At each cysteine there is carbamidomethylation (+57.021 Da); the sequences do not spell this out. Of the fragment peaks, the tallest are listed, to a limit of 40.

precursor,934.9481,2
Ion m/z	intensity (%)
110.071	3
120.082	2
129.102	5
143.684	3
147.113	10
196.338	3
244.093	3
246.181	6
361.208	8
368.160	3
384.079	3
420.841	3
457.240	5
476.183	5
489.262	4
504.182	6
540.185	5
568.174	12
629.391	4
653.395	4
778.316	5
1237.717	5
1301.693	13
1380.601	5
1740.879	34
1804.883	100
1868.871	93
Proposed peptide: [Gln->pyro-Glu]-QM[Oxidation]GDHPITM[Oxidation]QLIQDVK (confidence 90%)
Formula: C79H129N21O27S2 | Bond coverage: 6 of 15 | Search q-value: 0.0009 | Stretches of unproven order: Q1-H5, P6-I7, T8-I12
Peak annotations: 110.071 (imm. H), 129.102 (y1-H2O), 147.113 (y1), 246.181 (y2), 361.208 (y3), 489.262 (y4), 504.182 (b5-CH4SO), 540.185 (a5), 568.174 (b5), 778.316 (b7), 1237.717 (y11-CH4SO), 1301.693 (y11), 1868.871 (precursor)

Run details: The biological material was derived from Drosophila melanogaster. Conditions of this sample: strain: w1118; material: sperm from seminal vesicles; time: 7 days old; medium: cornmeal medium. Proteolysis: trypsin. Acquisition was done on Q Exactive.